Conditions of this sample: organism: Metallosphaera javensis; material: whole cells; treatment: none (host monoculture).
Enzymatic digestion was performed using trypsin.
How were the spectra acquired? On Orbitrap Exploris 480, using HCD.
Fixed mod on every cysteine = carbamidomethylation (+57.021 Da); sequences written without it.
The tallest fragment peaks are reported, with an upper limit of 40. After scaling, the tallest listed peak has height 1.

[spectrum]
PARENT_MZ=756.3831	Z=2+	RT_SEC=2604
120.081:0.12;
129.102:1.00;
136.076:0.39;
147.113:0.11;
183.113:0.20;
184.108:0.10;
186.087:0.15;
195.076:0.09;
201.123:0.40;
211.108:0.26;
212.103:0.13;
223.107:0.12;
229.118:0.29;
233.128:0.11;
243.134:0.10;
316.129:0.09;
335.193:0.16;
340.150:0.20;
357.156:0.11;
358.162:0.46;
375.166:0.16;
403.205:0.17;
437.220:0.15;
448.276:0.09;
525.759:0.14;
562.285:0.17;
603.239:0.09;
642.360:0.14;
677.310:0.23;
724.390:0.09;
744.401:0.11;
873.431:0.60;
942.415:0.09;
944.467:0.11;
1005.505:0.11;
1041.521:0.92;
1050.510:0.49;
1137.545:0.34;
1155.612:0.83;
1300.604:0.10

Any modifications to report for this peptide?
Negative.

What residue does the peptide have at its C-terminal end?
That is lysine (K).

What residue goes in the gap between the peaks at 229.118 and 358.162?
Gap of 129.044 observed, consistent with residue mass 129.043 for glutamate (E).

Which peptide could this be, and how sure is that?
EVELPAPVDENTAK
Match confidence: high
Other candidates: none close

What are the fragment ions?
{"147.113": "y1", "562.285": "y5", "677.310": "y6", "873.431": "y8", "437.220": "y8^2", "944.467": "y9", "1041.521": "y10", "229.118": "b2", "358.162": "b3", "129.102": "y1-H2O", "211.108": "b2-H2O", "340.150": "b3-H2O", "201.123": "a2", "243.134": "internal-EL"}

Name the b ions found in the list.
b2 and b3.

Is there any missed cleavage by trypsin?
No, none.